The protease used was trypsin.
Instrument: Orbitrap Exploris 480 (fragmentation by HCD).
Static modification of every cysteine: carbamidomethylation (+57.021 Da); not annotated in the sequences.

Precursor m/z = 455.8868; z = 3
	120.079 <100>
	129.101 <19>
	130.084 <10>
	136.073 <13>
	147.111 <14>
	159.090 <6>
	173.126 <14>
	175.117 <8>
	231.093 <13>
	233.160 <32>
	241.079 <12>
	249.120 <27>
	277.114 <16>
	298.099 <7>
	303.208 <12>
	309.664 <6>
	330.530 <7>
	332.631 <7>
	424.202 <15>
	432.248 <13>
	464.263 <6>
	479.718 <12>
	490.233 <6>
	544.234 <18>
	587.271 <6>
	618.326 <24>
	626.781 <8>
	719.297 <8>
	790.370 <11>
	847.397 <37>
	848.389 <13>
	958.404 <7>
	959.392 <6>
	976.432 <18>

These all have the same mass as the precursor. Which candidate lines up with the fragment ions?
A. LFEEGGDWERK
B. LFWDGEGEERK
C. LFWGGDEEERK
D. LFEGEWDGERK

A = LFEEGGDWERK.

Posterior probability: 99%
Peaks accounted for: Imm-F 120.079, y1-H2O 129.101, y1-NH3 130.084, y1 147.111, Imm-W 159.090, a2 233.160, int. FE-CO 249.120, int. FE 277.114, y2 303.208, y4(2+) 309.664, y7(2+) 424.202, y3 432.248, y8-H2O(2+) 479.718, y9-H2O(2+) 544.234, y4 618.326, y10(2+) 626.781, y6 790.370, y7 847.397, y8-NH3 959.392, y8 976.432